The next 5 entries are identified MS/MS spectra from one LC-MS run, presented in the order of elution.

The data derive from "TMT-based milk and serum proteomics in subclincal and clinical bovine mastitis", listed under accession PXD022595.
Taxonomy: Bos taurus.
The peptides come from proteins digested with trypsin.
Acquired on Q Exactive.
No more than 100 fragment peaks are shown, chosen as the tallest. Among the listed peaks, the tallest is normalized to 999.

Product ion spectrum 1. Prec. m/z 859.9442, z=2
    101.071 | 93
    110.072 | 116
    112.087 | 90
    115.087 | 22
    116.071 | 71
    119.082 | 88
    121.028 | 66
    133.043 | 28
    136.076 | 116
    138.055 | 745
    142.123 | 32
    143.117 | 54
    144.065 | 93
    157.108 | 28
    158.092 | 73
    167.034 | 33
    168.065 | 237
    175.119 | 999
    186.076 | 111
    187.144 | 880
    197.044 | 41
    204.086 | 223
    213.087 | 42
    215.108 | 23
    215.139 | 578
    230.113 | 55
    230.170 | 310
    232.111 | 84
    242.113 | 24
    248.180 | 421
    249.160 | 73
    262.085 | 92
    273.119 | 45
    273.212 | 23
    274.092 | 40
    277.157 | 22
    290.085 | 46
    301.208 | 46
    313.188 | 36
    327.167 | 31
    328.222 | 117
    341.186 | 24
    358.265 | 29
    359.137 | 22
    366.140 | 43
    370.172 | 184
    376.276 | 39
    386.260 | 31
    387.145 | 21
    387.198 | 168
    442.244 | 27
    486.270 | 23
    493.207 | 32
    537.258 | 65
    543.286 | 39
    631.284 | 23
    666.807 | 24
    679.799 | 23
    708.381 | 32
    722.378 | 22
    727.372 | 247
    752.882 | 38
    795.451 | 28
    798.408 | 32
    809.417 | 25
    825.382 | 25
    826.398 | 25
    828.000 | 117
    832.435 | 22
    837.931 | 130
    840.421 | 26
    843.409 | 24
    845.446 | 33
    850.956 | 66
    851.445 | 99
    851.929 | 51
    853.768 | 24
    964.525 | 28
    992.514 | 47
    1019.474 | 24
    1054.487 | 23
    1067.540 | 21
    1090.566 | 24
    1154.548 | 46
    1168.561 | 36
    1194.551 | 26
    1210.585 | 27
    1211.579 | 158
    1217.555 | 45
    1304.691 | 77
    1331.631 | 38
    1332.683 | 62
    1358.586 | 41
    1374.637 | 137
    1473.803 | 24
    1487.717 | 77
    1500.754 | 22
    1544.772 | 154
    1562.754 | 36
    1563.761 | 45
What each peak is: y1 +R 175.119, y3 +PD 387.198, y4 +V 486.270, y5 +G 543.286, y7 +PS 727.372, y8++ +R 442.244, y14++ 752.882, y15++ +I 809.417, b2 +TI 215.139, b3 +I 328.222, b7 722.378, b9 +NR 992.514, b13 1332.683, b15 +PD 1544.772, y1-H2O 157.108, y1-NH3 158.092, y2-NH3 273.119, y3-NH3 370.172, y11-NH3 1154.548, y12-H2O 1210.585, y12-NH3 1211.579, y13-NH3 1374.637, y14-NH3 1487.717, a2 187.144, a9 964.525, a13 1304.691, internal PD 213.087, internal PSG 242.113, internal IY-CO 249.160, internal IY 277.157, R-NH3 immonium 112.087, Y immonium 136.076
Suggested sequence: TIIYGSSNRPSGVPDR (prob. 0.99)

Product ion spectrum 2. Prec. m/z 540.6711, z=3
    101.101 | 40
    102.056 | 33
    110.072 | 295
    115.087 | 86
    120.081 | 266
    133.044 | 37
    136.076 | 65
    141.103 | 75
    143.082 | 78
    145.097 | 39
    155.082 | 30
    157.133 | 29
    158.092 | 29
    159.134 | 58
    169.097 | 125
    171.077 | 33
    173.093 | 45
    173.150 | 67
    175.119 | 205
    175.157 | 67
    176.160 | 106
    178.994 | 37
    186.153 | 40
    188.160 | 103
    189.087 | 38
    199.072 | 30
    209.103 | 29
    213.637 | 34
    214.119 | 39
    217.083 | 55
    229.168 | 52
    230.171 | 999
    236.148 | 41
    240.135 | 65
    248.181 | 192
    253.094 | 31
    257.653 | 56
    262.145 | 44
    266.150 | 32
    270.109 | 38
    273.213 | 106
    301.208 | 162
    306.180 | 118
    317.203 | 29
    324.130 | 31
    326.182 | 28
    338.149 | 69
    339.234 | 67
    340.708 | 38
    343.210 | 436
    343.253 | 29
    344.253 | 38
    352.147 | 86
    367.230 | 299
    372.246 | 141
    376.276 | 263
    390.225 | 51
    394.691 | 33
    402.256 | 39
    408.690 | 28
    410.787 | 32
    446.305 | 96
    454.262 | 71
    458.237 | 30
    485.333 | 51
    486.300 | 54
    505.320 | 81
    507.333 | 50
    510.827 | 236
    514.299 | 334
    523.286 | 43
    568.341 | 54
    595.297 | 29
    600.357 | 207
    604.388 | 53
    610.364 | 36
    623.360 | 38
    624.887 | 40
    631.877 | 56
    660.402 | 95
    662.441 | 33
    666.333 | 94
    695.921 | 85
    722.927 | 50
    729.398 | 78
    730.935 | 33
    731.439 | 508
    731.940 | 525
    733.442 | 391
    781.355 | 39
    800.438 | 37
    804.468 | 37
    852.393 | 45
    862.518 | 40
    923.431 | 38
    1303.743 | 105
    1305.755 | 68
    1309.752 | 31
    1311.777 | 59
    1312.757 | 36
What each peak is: y1 +K[TMT6plex] 376.276, y3++ +SK[TMT6plex] 410.787, y4++ +A 446.305, y5++ +E 510.827, y6++ +D 568.341, y7++ +I 624.887, y8++ +A 660.402, b1 +[TMT6plex]-A 301.208, b2 +A 372.246, b3 +I 485.333, b4 +D 600.357, b5 +E 729.398, b6 +A 800.438, a1 273.213, a2 344.253, E immonium 102.056, whole tag 230.171
Suggested sequence: [TMT6plex]-AAIDEASK[TMT6plex]K[TMT6plex] (prob. 0.99)

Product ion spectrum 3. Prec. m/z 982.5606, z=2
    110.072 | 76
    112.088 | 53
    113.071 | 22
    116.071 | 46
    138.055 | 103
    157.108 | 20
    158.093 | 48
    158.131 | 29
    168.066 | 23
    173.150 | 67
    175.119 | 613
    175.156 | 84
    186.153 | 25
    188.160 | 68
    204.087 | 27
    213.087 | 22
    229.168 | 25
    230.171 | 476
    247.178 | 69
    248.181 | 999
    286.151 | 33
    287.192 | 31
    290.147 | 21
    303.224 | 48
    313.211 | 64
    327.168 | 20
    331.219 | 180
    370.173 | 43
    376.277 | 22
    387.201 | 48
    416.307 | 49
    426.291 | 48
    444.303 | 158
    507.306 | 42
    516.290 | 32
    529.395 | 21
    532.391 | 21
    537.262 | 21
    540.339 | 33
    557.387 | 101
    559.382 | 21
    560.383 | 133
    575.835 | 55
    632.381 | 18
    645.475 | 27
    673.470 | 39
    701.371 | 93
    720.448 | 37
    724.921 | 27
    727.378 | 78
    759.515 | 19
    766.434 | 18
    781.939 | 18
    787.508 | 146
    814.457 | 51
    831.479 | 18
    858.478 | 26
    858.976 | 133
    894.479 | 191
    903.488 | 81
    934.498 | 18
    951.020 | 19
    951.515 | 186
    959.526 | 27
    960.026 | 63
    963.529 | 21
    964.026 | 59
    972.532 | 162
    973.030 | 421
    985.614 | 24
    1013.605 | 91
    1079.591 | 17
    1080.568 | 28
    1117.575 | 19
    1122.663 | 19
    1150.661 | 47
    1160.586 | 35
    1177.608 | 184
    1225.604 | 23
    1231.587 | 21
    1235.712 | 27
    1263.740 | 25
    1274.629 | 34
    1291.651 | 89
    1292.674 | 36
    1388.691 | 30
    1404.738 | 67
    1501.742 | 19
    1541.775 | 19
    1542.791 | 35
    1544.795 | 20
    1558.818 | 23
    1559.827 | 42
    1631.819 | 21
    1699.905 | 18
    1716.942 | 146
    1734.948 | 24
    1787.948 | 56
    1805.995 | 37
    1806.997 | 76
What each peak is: y1 +R 175.119, y2 +D 290.147, y3 +P 387.201, y7 727.378, y13 1404.738, b1 +[TMT6plex]-T 331.219, b2 +I 444.303, b3 +I 557.387, b4 +Y 720.448, y1-H2O 157.108, y1-NH3 158.093, y3-NH3 370.173, y10-H2O 1079.591, b2-H2O 426.291, a1 303.224, a2 416.307, a3 529.395, R-NH3 immonium 112.088, whole tag 230.171
Suggested sequence: [TMT6plex]-TIIYGSTIRPSGVPDR with an M+3 precursor (prob. 0.99)

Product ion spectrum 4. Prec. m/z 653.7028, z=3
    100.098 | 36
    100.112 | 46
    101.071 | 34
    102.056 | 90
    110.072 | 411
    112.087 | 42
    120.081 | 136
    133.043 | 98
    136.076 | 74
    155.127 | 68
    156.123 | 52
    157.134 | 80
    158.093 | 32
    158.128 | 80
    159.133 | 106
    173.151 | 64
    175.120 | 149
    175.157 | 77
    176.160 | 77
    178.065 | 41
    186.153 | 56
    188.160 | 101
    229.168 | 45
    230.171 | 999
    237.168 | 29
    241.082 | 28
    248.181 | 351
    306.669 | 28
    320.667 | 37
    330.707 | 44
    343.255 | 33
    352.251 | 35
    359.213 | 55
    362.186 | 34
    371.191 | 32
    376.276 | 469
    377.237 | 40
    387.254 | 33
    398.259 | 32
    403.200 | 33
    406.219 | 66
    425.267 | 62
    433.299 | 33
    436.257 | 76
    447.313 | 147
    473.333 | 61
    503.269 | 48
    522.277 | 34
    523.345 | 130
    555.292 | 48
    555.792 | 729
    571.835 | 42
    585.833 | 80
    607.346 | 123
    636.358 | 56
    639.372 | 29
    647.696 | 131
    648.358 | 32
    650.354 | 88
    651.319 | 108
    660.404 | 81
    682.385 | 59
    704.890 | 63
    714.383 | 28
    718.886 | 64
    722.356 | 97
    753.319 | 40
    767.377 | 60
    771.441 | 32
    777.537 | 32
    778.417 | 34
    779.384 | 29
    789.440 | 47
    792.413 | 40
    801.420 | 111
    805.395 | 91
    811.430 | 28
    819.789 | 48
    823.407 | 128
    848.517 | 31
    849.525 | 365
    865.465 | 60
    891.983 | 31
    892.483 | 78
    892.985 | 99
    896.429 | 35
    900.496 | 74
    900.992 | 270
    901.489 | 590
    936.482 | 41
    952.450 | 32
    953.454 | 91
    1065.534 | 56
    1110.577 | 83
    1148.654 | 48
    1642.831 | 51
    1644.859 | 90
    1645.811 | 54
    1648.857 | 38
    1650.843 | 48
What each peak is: y1 +K[TMT6plex] 376.276, y2 +F 523.345, y3 +H 660.404, y3++ 330.707, y4 +E[Cation:Na] 811.430, y4++ 406.219, y7 +LGE 1110.577, y7++ 555.792, b1 +[TMT6plex]-F 377.237, b3 +K[TMT6plex]D 849.525, b3++ 425.267, b7++ 650.354, b8++ +H 718.886, b9++ +F 792.413, precursor-H2O+++ 647.696, E immonium 102.056, H immonium 110.072, F immonium 120.081, whole tag 230.171
Suggested sequence: [TMT6plex]-FK[TMT6plex]DLGEEHFK[TMT6plex] with a sodium ion in place of a proton (+21.982 Da); the site is not settled (prob. 0.90)

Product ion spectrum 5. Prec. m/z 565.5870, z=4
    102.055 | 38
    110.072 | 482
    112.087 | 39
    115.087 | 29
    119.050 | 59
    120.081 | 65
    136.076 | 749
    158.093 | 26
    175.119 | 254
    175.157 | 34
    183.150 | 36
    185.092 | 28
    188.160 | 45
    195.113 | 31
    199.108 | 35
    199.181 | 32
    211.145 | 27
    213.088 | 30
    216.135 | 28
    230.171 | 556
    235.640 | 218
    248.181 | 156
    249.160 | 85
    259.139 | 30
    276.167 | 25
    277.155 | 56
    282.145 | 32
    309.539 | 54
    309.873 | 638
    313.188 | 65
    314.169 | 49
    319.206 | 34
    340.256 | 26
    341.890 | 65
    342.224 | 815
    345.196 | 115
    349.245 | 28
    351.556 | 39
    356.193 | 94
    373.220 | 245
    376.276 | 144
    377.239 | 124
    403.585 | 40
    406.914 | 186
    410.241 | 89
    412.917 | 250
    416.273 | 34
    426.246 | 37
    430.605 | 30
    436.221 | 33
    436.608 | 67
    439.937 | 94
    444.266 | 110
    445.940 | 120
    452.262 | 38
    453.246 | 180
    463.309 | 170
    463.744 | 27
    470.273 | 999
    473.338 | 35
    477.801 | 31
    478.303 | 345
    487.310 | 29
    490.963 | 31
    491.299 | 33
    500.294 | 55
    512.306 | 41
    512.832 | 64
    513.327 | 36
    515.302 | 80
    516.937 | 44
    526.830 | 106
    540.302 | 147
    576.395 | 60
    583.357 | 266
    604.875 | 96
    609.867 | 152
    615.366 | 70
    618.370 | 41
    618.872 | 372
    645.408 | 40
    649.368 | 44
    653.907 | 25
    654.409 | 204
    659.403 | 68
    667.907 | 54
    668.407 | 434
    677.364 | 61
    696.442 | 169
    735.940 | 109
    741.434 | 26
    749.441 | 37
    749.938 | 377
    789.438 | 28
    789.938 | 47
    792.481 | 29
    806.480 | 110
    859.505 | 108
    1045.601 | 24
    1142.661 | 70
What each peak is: y1 +R 175.119, y2 +T 276.167, y3 +P 373.220, y4 +P 470.273, y4++ 235.640, y5 +L 583.357, y6 +L 696.442, y7 +Y 859.505, y9 +SV 1045.601, y10 +P 1142.661, b1 +[TMT6plex]-D 345.196, b2 +V 444.266, b3 +A 515.302, y1-NH3 158.093, y2-NH3 259.139, y3-NH3 356.193, y4-H2O 452.262, y4-NH3 453.246, a2 416.273, a3 487.310, internal PPS 282.145, R-NH3 immonium 112.087, Y immonium 136.076, whole tag 230.171
Suggested sequence: [TMT6plex]-DVAM[Oxidation]K[TMT6plex]PPSVYLLPPTR with an M+1 precursor (prob. 0.85)